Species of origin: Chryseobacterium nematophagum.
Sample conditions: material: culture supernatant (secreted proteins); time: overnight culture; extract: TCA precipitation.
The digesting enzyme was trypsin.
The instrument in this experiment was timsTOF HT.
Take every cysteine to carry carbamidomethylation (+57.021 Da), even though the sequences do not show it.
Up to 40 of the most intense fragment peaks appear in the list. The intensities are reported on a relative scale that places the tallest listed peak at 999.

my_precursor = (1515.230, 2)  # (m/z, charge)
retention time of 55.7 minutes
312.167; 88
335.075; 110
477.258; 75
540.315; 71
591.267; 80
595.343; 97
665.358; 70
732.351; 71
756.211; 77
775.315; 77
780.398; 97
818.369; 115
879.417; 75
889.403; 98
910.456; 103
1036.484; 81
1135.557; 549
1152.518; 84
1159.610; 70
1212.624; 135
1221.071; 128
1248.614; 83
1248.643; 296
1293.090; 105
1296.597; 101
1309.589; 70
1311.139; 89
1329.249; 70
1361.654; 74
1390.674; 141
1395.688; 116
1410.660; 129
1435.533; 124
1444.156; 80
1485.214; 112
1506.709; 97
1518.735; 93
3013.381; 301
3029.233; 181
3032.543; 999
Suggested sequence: AICGDLTSAFDSSQNTILPQMNYINQK
Probability correct: 0.90
Elemental formula: C129H205N35O45S2
Monoisotopic mass: 3028.4270 Da
Matched intensity: 28%
Bonds covered: 7 of 26
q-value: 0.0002
Protein match: Phospholipase C, phosphocholine-specific (D1632_18070, A0A3M7L658)
Precursor neutral mass: 3028.445 Da
Peak annotations:
y5	665.358
y7	910.456
y9	1135.557
y10	1248.643
b8	818.369
b9	889.403
b10	1036.484
y13-NH3 2+	780.398
y22-NH3 2+	1248.614
precursor-NH3 2+	1506.709